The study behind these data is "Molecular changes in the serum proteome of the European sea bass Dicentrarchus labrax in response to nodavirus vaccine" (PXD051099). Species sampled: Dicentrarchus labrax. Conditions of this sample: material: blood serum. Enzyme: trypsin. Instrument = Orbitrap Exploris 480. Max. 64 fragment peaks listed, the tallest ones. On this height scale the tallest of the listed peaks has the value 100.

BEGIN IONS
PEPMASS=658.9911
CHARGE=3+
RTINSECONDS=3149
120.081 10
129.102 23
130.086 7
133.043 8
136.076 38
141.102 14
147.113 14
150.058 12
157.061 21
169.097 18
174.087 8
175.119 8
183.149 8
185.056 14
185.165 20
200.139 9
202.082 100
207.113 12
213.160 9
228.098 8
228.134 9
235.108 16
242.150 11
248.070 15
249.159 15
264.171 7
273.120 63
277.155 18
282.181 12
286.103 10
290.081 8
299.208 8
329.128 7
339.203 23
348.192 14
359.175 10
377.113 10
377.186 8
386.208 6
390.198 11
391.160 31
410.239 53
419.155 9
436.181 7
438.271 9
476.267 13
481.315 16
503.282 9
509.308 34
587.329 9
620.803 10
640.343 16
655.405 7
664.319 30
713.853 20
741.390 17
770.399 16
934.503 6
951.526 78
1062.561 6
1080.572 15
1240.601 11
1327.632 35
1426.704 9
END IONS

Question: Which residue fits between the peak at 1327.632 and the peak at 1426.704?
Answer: With a residue mass of 99.068, valine (V) matches the gap of 99.072.

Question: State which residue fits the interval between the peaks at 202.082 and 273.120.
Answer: The step is 71.038; alanine (A) has residue mass 71.037 and matches it.

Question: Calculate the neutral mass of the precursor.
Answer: The neutral mass is 1973.951 Da, from (m/z − 1.00728) × 3.

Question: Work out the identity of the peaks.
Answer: 202.082 = b2, 951.526 = y8, 273.120 = b3, 136.076 = imm Y, 1327.632 = y11, 664.319 = y11²⁺, 129.102 = y1-H2O, 185.165 = internal LV-CO, 713.853 = y12²⁺, 277.155 = internal YL, 741.390 = y6, 770.399 = y13²⁺, 640.343 = y5, 235.108 = internal AY, 248.070 = internal SC[Carbamidomethyl], 249.159 = internal YL-CO, 1080.572 = y9, 348.192 = internal AYL, 185.056 = b2-NH3, 147.113 = y1, 476.267 = y8²⁺, 207.113 = internal AY-CO, 390.198 = y3, 1240.601 = y10, 377.113 = internal SC[Carbamidomethyl]E, 620.803 = y10²⁺, 228.134 = internal LN, 213.160 = internal LV, 200.139 = internal LN-CO, 503.282 = y4, 419.155 = b4-NH3, 1426.704 = y12, 174.087 = a2, 133.043 = imm C(cam), 290.081 = internal C[Carbamidomethyl]E, 436.181 = b4, 130.086 = y1-NH3, 1062.561 = y9-H2O, 934.503 = y8-NH3

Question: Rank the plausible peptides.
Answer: SNAYLVSC[Carbamidomethyl]EPLTHLNEK (99%)

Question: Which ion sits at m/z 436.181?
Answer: Peak at m/z 436.181, assigned b4: the first 4 residues (SNAY), charge 1+.

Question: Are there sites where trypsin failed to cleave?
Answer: No, none.

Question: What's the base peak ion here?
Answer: Identity of m/z 202.082: b2 - the first 2 residues (SN), charge 1+.

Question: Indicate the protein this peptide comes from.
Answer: Fibronectin (fn1b, A0A8C4HWA8), residues 2183 to 2199.